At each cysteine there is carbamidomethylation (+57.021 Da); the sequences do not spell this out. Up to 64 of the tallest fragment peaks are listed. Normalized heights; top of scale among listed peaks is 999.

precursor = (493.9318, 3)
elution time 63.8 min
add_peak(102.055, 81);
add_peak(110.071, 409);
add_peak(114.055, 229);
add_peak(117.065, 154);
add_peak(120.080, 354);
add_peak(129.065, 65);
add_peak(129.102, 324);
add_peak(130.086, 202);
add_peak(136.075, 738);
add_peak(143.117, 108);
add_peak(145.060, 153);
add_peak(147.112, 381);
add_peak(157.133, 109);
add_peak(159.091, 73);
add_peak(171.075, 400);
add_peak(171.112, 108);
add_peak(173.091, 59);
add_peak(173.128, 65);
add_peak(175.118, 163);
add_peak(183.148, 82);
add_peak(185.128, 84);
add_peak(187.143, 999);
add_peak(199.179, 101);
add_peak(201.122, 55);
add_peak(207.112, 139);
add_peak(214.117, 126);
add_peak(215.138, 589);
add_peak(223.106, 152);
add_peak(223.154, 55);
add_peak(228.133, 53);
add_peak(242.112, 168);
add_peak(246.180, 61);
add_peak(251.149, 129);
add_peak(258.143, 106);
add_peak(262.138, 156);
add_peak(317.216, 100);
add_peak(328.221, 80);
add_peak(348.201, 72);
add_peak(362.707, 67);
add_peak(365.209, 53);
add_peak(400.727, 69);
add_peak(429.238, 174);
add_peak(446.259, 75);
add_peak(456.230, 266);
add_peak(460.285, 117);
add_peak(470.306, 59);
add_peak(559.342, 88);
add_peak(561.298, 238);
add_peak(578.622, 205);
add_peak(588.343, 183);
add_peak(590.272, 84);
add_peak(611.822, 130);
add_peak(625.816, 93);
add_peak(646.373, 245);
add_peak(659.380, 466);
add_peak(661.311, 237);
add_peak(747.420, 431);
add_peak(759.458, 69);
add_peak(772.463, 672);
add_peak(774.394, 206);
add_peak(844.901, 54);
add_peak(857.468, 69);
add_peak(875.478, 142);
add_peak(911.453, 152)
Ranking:
* SGLTPLHLAAQEDK	almost certain, 99%
Elemental formula: C64H106N18O22
Precursor mass error: +0.4 ppm
Cleavages seen: 9 of 13
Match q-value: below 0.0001
From protein: Ankyrin 3 (ANK3, A0A671Z1N5)
Measured neutral mass: 1478.774 Da
Identified fragments: y1 147.112; y2 262.138; y5 590.272; y6 661.311; y7 774.394; y8 911.453; y8^2+ 456.230; y10^2+ 561.298; y11^2+ 611.822; b2 145.060; b3 258.143; y1-H2O 129.102; y1-NH3 130.086; a2 117.065; int. PLH 348.201; immonium E 102.055; immonium H 110.071

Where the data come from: The sample derives from Sparus aurata. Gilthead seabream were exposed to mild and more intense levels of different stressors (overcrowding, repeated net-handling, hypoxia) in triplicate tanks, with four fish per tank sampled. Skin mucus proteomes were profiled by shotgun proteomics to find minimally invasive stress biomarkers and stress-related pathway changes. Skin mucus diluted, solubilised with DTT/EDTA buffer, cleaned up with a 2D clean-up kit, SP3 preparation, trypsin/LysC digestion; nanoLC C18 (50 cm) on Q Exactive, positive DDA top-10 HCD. Conditions of this sample: material: skin mucus; treatment: hypoxia. The protein sample was treated with trypsin for digestion. MS used: Q Exactive.